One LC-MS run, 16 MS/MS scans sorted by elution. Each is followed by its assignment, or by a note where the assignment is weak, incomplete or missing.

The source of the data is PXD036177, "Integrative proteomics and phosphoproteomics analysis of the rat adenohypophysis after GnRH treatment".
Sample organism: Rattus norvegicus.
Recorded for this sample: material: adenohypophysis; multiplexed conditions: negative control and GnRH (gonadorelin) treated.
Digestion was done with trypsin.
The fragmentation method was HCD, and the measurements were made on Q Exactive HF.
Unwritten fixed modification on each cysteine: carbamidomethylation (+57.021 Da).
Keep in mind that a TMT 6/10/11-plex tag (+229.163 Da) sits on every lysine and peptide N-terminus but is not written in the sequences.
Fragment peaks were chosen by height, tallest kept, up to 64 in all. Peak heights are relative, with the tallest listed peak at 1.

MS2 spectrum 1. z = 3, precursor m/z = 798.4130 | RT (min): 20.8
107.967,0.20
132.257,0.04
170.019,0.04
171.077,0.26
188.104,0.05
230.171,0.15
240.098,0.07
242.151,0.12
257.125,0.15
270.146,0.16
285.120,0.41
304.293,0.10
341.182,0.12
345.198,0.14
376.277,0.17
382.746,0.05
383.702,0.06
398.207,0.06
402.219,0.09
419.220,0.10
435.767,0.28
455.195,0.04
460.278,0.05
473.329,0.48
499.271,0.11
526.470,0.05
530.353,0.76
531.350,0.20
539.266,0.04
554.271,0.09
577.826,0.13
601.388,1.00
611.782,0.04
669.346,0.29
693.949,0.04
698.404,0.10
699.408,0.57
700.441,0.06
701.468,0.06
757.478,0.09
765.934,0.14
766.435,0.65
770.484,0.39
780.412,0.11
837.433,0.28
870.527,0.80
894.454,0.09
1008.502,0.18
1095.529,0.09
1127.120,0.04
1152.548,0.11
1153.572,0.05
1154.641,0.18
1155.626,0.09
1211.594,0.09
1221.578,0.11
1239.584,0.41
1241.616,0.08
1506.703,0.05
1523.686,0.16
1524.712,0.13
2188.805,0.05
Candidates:
- DGPP(+15.99)GPAGNSGSP(+15.99)GNP(+15.99)GVAGPK | 0.75
- none of these | 0.25
Fragment ions: 171.077 [internal-P(+15.99)G], 230.171 [tag ion], 270.146 [internal-P(+15.99)GV], 285.120 [internal-P(+15.99)GN], 341.182 [internal-P(+15.99)GVA], 345.198 [b(1)], 376.277 [y(1)], 398.207 [internal-P(+15.99)GVAG], 402.219 [b(2)], 435.767 [y(7)^2], 473.329 [y(2)], 499.271 [b(3)], 530.353 [y(3)], 577.826 [y(10)^2], 601.388 [y(4)], 669.346 [b(5)], 757.478 [y(6)], 837.433 [b(7)], 870.527 [y(7)], 894.454 [b(8)], 1008.502 [b(9)], 1095.529 [b(10)], 1152.548 [b(11)], 1154.641 [y(10)], 1211.594 [a(12)], 1221.578 [b(12)-H2O], 1239.584 [b(12)], 1523.686 [b(15)]

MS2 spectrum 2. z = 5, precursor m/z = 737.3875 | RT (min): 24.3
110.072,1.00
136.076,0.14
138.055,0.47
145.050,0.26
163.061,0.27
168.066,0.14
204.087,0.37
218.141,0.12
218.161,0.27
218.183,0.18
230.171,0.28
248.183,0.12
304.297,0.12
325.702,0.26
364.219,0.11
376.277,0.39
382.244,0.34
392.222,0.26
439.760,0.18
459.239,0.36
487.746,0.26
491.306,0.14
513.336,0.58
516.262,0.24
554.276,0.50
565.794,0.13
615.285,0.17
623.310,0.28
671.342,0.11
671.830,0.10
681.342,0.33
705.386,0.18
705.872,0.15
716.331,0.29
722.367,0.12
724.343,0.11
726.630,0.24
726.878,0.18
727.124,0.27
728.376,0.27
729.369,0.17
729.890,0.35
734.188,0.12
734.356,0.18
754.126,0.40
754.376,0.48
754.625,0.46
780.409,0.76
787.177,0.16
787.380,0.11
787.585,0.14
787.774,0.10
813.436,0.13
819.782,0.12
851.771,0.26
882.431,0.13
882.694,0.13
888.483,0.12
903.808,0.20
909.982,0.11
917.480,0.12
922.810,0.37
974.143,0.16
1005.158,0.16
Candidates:
- NSSYVHGGVDASGKPQEAVYGQNDIHHK via the M+1 peak | 0.70
- NSSYVHGGVDASGKPQEAVYGQN(+0.98)DIHHK | 0.15
- none of these | 0.15
A deamidated peptide is hard to tell from a heavier isotope of the unmodified one.
Protein match: G3BP stress granule assembly factor 2 (G3bp2, A0ABK0L449)
Fragment ions (first sequence): 110.072 [H immonium], 136.076 [Y immonium], 230.171 [tag ion], 325.702 [y(3)^2], 376.277 [y(1)], 382.244 [y(4)^2], 439.760 [y(5)^2], 459.239 [b(6)^2], 487.746 [b(7)^2], 513.336 [y(2)], 516.262 [b(8)^2], 565.794 [b(9)^2], 623.310 [b(10)^2], 681.342 [b(4)], 780.409 [b(5)], 917.480 [b(6)]

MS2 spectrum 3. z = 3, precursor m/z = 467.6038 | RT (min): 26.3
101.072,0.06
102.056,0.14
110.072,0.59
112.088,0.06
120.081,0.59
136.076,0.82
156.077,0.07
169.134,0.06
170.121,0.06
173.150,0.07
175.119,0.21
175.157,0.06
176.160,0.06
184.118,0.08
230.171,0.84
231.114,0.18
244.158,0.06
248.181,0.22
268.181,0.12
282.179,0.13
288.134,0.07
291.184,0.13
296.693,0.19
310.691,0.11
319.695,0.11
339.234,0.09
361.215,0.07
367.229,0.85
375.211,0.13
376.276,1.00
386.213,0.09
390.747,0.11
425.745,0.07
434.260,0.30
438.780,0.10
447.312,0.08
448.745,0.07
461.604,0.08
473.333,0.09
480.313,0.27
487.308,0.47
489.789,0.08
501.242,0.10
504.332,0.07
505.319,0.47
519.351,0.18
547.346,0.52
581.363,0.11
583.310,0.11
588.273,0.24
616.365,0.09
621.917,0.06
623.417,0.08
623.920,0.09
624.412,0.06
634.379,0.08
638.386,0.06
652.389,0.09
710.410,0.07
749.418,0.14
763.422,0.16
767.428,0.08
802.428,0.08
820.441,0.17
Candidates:
- HLTGE(-18.01)FEK | 0.90
Theoretical neutral mass: 1399.7865 Da
Intensity explained: 58%
Cleavages seen: 7 of 7
Residues the ladder does not order: none
Fragment ions: 102.056 [E immonium], 110.072 [H immonium], 120.081 [F immonium], 184.118 [b(1)^2], 230.171 [tag ion], 244.158 [y(2)-H2O^2], 282.179 [b(3)-H2O^2], 291.184 [b(3)^2], 310.691 [b(4)-H2O^2], 319.695 [b(4)^2], 339.234 [a(1)], 367.229 [b(1)], 375.211 [b(5)^2], 376.276 [y(1)], 448.745 [b(6)^2], 461.604 [prec-H2O^3], 480.313 [b(2)], 487.308 [y(2)-H2O], 505.319 [y(2)], 581.363 [b(3)], 634.379 [y(3)-H2O], 638.386 [b(4)], 652.389 [y(3)], 749.418 [b(5)], 763.422 [y(4)], 802.428 [y(5)-H2O], 820.441 [y(5)]

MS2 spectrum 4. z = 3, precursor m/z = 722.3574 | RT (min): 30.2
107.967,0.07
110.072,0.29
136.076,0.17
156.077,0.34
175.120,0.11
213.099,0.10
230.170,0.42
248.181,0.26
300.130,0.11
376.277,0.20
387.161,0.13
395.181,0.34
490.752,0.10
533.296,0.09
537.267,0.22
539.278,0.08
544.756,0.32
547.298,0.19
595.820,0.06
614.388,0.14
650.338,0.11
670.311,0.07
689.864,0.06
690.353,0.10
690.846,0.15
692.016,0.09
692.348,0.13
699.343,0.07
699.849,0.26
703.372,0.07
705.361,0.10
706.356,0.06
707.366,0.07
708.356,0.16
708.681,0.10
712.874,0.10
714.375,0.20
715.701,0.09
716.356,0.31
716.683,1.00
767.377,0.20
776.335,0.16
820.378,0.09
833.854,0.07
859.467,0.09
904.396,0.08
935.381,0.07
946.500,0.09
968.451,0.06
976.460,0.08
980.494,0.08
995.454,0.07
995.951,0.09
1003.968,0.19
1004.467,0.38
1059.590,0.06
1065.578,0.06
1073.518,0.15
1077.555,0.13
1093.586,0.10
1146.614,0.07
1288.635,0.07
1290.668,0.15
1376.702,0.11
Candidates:
- LRDNYGELADCCAK and a sodium ion in place of a proton (+21.982 Da), position not fixed by the fragments | 0.90
Protein match: Albumin (Alb, P02770)
Fragment ions: 136.076 [Y immonium], 230.170 [tag ion], 376.277 [y(1)], 539.278 [b(7)^2], 544.756 [y(7)^2], 595.820 [b(8)^2], 614.388 [b(3)], 690.846 [b(10)-H2O^2], 699.849 [b(10)^2], 716.356 [prec-H2O^3], 716.683 [prec-NH3^3], 767.377 [y(4)], 776.335 [y(11)^2], 833.854 [y(12)^2], 904.396 [y(5)], 1077.555 [b(7)]

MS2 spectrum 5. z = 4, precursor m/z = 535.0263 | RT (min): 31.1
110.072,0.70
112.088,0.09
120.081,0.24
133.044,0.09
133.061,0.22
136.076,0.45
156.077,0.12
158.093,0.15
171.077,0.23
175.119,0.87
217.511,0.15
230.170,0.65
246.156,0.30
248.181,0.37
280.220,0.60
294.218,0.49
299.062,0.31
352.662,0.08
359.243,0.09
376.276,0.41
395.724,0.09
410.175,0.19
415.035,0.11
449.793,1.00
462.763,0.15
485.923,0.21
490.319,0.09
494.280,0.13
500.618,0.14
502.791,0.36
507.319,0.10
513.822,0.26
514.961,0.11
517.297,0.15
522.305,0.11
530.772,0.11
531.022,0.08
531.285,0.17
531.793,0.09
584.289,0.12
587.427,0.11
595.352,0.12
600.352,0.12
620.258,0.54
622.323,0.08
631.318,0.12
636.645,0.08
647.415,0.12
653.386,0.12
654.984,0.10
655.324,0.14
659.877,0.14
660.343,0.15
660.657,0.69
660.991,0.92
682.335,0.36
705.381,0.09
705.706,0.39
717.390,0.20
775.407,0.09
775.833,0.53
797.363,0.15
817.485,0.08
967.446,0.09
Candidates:
- KPVDQYEDCYLAR with a sodium ion in place of a proton (+21.982 Da); the site is not settled | 0.90
Fragment ions: 112.088 [R-NH3 immonium], 133.044 [C(cam) immonium], 136.076 [Y immonium], 158.093 [y(1)-NH3], 175.119 [y(1)], 230.170 [tag ion], 246.156 [y(2)], 294.218 [b(1)^2], 359.243 [y(3)], 410.175 [y(6)^2], 449.793 [b(4)^2], 513.822 [b(5)^2], 522.305 [y(4)], 530.772 [prec-NH3^4], 531.022 [prec-NH3^4 iso1], 587.427 [b(1)], 595.352 [b(6)^2], 620.258 [y(9)^2], 659.877 [b(7)^2], 682.335 [y(5)], 775.833 [y(12)^2]

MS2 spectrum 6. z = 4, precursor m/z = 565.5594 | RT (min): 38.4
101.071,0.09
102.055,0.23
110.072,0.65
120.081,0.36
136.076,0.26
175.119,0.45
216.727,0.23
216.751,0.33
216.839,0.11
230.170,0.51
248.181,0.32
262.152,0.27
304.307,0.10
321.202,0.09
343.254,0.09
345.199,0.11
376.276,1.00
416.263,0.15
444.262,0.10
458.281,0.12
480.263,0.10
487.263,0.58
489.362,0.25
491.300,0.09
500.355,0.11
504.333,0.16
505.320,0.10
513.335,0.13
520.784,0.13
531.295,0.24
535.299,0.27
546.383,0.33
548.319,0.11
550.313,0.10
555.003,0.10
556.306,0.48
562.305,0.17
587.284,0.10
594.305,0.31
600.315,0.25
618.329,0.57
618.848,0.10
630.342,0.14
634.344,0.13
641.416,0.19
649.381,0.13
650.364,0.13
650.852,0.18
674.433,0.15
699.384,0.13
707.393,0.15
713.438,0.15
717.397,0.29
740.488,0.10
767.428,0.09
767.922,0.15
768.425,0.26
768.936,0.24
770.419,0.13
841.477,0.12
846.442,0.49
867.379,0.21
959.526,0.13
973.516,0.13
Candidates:
- DVSSVELLM(+15.99)N(+0.98)NHQGIK | 0.50
- DVSSVELLM(+15.99)NN(+0.98)HQGIK | 0.45
The site of the modification is ambiguous.
Fragment ions (first sequence): 101.071 [Q immonium], 102.055 [E immonium], 110.072 [H immonium], 230.170 [tag ion], 345.199 [b(1)], 376.276 [y(1)], 416.263 [a(2)], 444.262 [b(2)], 489.362 [y(2)], 520.784 [y(7)^2], 531.295 [b(3)], 546.383 [y(3)], 562.305 [y(8)-CH4SO^2], 594.305 [y(8)^2], 600.315 [b(4)-H2O], 618.329 [b(4)], 618.848 [y(9)-CH4SO^2], 650.852 [y(9)^2], 674.433 [y(4)], 699.384 [b(5)-H2O], 707.393 [y(10)^2], 717.397 [b(5)], 846.442 [b(6)], 959.526 [b(7)]

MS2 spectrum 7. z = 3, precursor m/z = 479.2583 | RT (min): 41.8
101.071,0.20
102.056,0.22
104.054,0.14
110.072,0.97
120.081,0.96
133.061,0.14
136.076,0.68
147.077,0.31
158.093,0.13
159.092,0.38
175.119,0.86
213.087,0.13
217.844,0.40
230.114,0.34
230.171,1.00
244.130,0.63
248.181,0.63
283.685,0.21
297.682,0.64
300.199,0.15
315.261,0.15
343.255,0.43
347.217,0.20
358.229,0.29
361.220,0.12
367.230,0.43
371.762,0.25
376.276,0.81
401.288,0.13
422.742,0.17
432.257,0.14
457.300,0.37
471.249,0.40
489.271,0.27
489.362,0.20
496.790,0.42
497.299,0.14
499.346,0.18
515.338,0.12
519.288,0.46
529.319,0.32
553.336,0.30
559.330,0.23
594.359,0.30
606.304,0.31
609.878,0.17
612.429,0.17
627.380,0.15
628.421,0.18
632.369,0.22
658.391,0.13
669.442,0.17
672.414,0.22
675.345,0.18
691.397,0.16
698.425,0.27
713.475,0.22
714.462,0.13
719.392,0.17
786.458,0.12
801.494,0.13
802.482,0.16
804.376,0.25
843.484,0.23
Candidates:
- QMWELSAVSR | 0.99
Theoretical neutral mass: 1434.7492 Da
Intensity explained: 23%
Cleavages seen: 8 of 9
Termini: one end was not made by the enzyme
Residues the ladder does not order: V8-S9
Fragment ions: 101.071 [Q immonium], 102.056 [E immonium], 104.054 [M immonium], 158.093 [y(1)-NH3], 159.092 [W immonium], 175.119 [y(1)], 230.171 [tag ion], 358.229 [b(1)], 361.220 [y(3)], 432.257 [y(4)], 489.271 [b(2)], 519.288 [y(5)], 632.369 [y(6)], 675.345 [b(3)]

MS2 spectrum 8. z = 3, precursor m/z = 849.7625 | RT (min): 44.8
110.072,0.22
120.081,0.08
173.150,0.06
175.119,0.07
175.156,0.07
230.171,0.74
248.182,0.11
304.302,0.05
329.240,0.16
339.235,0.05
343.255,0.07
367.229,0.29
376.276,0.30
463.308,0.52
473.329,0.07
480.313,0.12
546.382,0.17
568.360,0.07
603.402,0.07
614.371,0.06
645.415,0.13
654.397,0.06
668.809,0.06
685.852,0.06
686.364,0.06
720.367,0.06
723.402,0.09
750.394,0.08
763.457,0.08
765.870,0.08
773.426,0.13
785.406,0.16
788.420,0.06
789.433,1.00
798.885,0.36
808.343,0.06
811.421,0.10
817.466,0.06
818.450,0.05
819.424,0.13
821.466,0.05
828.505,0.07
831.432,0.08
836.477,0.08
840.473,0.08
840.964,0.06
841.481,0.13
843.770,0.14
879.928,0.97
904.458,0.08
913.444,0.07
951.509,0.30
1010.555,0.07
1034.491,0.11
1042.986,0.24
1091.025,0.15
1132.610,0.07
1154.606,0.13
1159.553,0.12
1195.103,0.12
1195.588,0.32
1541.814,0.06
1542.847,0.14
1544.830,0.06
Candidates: no peptide assigned

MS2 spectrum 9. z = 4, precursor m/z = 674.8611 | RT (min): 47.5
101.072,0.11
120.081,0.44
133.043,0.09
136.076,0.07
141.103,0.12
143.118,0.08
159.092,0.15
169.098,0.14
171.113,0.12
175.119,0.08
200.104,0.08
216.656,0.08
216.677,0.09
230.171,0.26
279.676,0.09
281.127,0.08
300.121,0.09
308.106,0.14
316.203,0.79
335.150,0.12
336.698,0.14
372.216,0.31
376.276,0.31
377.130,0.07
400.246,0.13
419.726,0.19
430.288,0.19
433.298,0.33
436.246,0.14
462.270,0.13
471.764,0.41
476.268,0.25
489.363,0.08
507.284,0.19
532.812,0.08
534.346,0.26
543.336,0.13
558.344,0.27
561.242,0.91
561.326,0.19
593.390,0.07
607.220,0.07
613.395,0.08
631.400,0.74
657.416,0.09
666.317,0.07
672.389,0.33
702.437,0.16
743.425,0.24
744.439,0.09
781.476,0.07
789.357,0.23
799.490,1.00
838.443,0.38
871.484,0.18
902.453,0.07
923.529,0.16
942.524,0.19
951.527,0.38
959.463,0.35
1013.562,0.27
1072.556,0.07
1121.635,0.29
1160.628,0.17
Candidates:
- SIQNAQAAFCFSETIPAPTGK | 0.99
Theoretical neutral mass: 2695.4045 Da
Intensity explained: 52%
Cleavages seen: 14 of 20
Protein match: Somatotropin (Gh1, P01244)
Termini: one end was not made by the enzyme
Residues the ladder does not order: S1-I2, C10-I15
Fragment ions: 101.072 [Q immonium], 120.081 [F immonium], 133.043 [C(cam) immonium], 141.103 [internal-PA-CO], 169.098 [internal-PA], 200.104 [internal-AQ], 230.171 [tag ion], 308.106 [internal-FC], 316.203 [y(4)^2], 376.276 [y(1)], 400.246 [y(6)^2], 430.288 [b(2)], 433.298 [y(2)], 534.346 [y(3)], 558.344 [b(3)], 613.395 [y(4)-H2O], 631.400 [y(4)], 672.389 [b(4)], 702.437 [y(5)], 743.425 [b(5)], 781.476 [y(6)-H2O], 799.490 [y(6)], 871.484 [b(6)], 942.524 [b(7)], 1013.562 [b(8)], 1160.628 [b(9)]

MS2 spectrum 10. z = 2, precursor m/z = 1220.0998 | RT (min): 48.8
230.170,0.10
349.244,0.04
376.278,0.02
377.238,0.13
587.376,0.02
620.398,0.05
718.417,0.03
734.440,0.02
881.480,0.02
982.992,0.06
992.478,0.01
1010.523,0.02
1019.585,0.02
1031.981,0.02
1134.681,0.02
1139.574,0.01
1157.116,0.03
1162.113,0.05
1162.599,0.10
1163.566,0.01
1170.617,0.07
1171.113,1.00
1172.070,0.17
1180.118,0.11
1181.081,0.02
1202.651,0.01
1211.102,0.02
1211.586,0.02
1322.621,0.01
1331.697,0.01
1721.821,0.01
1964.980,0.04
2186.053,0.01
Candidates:
- FPLMYEENS(+79.97)RENPFK | 0.98
Theoretical neutral mass: 2438.1747 Da
Intensity explained: 74%
Cleavages seen: 10 of 14
Residues the ladder does not order: P2-L3, N8-S9, R10-E11, P13-F14
Fragment ions: 230.170 [tag ion], 349.244 [a(1)], 376.278 [y(1)], 377.238 [b(1)], 587.376 [b(3)], 620.398 [y(3)], 718.417 [b(4)], 734.440 [y(4)], 881.480 [b(5)], 982.992 [y(14)-H3PO4^2], 1010.523 [b(6)], 1019.585 [y(6)], 1031.981 [y(14)^2], 1139.574 [b(7)], 1171.113 [prec-H3PO4^2], 1202.651 [y(8)-H3PO4], 1211.102 [prec-H2O^2], 1211.586 [prec-NH3^2], 1322.621 [b(9)-H3PO4], 1331.697 [y(9)-H3PO4], 1721.821 [b(12)-H3PO4], 1964.980 [y(14)-H3PO4]

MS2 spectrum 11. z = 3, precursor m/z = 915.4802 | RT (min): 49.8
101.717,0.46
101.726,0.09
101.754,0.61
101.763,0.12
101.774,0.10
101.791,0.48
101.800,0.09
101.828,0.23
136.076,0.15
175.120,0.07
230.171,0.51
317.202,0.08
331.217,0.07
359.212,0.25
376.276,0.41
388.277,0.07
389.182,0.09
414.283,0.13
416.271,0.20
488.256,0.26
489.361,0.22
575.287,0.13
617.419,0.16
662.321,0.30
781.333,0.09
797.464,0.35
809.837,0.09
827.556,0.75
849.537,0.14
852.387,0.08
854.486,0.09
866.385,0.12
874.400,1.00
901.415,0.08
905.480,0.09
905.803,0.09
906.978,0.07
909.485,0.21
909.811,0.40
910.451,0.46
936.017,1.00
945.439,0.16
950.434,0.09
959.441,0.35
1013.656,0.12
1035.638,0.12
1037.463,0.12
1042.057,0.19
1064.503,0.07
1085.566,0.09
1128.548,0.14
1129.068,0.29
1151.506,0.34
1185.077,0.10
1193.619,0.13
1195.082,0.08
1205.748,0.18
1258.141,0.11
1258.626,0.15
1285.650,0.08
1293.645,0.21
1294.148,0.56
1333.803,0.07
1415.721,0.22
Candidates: none found

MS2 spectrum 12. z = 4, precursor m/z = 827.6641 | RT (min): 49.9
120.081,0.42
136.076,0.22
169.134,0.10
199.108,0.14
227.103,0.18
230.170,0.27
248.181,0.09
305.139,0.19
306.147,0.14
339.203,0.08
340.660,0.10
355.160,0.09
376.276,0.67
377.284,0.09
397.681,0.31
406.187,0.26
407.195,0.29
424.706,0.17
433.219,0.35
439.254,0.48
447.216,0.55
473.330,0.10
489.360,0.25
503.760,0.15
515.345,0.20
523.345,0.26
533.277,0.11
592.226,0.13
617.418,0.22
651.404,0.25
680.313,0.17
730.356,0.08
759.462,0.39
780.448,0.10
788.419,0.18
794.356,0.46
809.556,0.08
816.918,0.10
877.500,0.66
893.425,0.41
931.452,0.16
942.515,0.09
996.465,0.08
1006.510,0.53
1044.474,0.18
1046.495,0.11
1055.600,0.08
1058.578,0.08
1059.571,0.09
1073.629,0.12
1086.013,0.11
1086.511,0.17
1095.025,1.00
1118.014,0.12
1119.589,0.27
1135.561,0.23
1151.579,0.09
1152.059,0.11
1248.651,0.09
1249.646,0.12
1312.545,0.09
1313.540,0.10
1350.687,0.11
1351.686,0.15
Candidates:
- SSEM(+15.99)NVLIPTEGGDFNEFPVPEQFK and a sodium ion in place of a proton (+21.982 Da), position not fixed by the fragments | 0.90
Protein match: Adenylyl cyclase-associated protein 1 (Cap1, Q08163)
Fragment ions: 120.081 [F immonium], 199.108 [internal-PT], 227.103 [internal-PE], 230.170 [tag ion], 355.160 [internal-PEQ], 376.276 [y(1)], 439.254 [y(5)^2], 523.345 [y(2)], 533.277 [b(3)], 651.404 [y(3)], 680.313 [b(4)], 730.356 [b(5)-CH4SO], 780.448 [y(4)], 794.356 [b(5)], 877.500 [y(5)], 893.425 [b(6)], 931.452 [y(14)^2], 942.515 [b(7)-CH4SO], 1006.510 [b(7)], 1046.495 [y(16)^2], 1055.600 [b(8)-CH4SO], 1073.629 [y(7)], 1086.013 [y(17)-H2O^2], 1086.511 [y(17)-NH3^2], 1095.025 [y(17)^2], 1119.589 [b(8)]

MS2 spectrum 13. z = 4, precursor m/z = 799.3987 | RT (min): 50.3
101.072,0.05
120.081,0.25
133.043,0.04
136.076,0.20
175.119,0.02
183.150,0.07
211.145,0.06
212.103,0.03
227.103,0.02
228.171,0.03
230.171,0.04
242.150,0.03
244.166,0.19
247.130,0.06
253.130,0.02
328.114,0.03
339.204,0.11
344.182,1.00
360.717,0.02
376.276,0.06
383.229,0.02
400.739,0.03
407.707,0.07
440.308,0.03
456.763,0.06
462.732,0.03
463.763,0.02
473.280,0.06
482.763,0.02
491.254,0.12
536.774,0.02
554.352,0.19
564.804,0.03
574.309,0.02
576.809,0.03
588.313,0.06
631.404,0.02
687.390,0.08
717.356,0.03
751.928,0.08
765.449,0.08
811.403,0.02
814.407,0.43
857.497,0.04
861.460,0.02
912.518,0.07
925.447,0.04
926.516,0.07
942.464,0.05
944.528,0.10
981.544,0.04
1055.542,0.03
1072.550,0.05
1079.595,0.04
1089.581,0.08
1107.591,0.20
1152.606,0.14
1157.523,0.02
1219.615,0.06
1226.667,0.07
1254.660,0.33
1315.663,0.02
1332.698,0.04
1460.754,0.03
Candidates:
- PLNPNFCFLQCTSAYPLQPEDANLR | 0.99
Theoretical neutral mass: 3193.5528 Da
Intensity explained: 41%
Cleavages seen: 17 of 24
Residues the ladder does not order: P1-L2, P4-N5, C11-A14, A22-L24
Fragment ions: 101.072 [Q immonium], 120.081 [F immonium], 133.043 [C(cam) immonium], 136.076 [Y immonium], 175.119 [y(1)], 230.171 [tag ion], 339.204 [internal-PLQ], 407.707 [y(7)^2], 440.308 [b(2)], 462.732 [y(8)-H2O^2], 473.280 [y(4)], 554.352 [b(3)], 576.809 [y(10)^2], 588.313 [y(5)], 717.356 [y(6)], 765.449 [b(5)], 814.407 [y(7)], 912.518 [b(6)], 925.447 [y(8)-NH3], 942.464 [y(8)], 1055.542 [y(9)], 1072.550 [b(7)], 1152.606 [y(10)], 1219.615 [b(8)], 1315.663 [y(11)], 1332.698 [b(9)], 1460.754 [b(10)]

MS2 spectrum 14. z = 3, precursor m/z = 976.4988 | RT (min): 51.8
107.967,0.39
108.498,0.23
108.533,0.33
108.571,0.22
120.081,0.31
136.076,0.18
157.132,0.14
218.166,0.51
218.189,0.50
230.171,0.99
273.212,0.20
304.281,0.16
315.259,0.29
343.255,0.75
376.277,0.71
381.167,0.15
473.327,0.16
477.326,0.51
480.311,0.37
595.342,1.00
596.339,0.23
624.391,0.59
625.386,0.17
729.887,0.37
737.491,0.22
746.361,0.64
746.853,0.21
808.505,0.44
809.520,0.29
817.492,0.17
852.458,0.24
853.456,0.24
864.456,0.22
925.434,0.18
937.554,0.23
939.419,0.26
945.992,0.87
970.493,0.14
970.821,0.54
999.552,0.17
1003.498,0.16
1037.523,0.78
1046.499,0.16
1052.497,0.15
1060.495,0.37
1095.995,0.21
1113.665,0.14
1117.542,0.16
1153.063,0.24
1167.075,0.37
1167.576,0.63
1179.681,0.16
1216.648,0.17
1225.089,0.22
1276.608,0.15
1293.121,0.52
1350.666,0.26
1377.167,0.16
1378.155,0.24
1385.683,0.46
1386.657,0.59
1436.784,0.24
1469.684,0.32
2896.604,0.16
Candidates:
- LHDVNNDGFLDEQELEALFTK with a sodium ion in place of a proton (+21.982 Da); the site is not settled | 0.90
Protein match: Nucleobindin-2 (Nucb2, Q9JI85)
Fragment ions: 120.081 [F immonium], 230.171 [tag ion], 315.259 [a(1)], 343.255 [b(1)], 376.277 [y(1)], 477.326 [y(2)], 480.311 [b(2)], 595.342 [b(3)], 624.391 [y(3)], 746.361 [b(11)^2], 808.505 [y(5)], 937.554 [y(6)], 939.419 [b(14)^2], 945.992 [y(14)^2], 970.493 [prec-H2O^3], 970.821 [prec-NH3^3], 1003.498 [y(15)^2], 1037.523 [b(7)], 1060.495 [b(16)^2], 1095.995 [b(17)^2], 1117.542 [y(17)^2], 1167.075 [y(18)^2], 1167.576 [y(18)^2 iso1], 1179.681 [y(8)], 1276.608 [b(20)^2], 1293.121 [y(20)^2], 1436.784 [y(10)]

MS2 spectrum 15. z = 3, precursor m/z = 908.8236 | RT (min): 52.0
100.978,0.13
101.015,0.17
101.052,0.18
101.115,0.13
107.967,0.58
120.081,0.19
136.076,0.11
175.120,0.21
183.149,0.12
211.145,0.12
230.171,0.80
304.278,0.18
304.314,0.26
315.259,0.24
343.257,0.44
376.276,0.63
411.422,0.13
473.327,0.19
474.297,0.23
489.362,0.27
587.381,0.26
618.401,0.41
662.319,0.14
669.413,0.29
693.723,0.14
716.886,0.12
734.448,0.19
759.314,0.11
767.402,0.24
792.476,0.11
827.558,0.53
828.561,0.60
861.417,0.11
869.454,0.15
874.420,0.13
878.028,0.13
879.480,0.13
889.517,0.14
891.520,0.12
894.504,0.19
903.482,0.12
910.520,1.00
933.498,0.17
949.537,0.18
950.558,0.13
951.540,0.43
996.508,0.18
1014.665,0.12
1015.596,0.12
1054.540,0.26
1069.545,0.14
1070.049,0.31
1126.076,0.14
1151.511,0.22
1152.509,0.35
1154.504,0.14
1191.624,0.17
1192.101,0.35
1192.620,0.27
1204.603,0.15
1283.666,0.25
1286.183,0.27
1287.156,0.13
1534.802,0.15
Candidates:
- IMLFTGGPPTQGPGMVVGDELK with a sodium ion in place of a proton (+21.982 Da); the site is not settled | 0.40
- none of these | 0.60
Fragment ions: 120.081 [F immonium], 230.171 [tag ion], 315.259 [a(1)], 343.257 [b(1)], 376.276 [y(1)], 474.297 [b(2)], 489.362 [y(2)], 587.381 [b(3)], 618.401 [y(3)], 734.448 [b(4)], 949.537 [b(7)], 1069.545 [y(19)^2], 1070.049 [y(19)^2 iso1], 1126.076 [y(20)^2], 1191.624 [y(21)^2]

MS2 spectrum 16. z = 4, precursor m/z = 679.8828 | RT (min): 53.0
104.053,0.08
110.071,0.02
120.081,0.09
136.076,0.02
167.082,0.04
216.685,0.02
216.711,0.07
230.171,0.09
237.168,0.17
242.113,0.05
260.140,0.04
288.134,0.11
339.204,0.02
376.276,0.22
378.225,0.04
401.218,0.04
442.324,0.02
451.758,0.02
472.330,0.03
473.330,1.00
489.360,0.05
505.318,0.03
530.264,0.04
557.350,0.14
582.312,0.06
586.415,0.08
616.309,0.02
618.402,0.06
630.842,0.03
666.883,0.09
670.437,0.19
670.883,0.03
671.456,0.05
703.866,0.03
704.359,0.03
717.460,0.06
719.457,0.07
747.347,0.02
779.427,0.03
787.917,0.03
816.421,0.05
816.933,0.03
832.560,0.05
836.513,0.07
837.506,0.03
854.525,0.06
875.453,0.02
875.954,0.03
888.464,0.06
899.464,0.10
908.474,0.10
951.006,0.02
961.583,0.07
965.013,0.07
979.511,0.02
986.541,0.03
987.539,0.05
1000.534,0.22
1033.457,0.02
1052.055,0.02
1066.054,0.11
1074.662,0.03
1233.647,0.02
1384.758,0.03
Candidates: unassigned